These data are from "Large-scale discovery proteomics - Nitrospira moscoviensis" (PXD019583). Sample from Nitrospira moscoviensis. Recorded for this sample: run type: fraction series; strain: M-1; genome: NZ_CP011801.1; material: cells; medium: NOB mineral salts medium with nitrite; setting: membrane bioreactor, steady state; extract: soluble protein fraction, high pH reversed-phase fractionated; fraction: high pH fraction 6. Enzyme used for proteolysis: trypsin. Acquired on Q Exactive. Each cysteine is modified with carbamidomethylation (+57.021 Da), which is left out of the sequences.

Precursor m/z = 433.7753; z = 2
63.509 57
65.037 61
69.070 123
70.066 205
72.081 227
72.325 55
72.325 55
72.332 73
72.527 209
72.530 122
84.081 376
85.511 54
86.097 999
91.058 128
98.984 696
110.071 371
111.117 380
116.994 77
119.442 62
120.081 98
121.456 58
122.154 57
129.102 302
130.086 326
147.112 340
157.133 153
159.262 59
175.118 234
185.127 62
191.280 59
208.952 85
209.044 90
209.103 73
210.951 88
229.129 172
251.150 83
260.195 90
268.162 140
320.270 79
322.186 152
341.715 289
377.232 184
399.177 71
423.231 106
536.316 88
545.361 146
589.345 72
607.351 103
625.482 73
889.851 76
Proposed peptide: IAHLTALK (near certain, 99%)
Molecular formula: C40H71N11O10 | Calculated mass: 865.5385 Da | Precursor mass error: -2.9 ppm | Order not shown by the fragments: L4-T5
Annotation: 84.081 immonium K-NH3, 86.097 immonium L/I, 110.071 immonium H, 129.102 y1-H2O, 130.086 y1-NH3, 147.112 y1, 157.133 a2, 185.127 b2, 209.103 internal-AH, 251.150 internal-HL, 260.195 y2, 322.186 b3, 341.715 y6++, 377.232 y7++, 423.231 internal-AHLT, 536.316 b5, 545.361 y5, 589.345 b6-H2O, 607.351 b6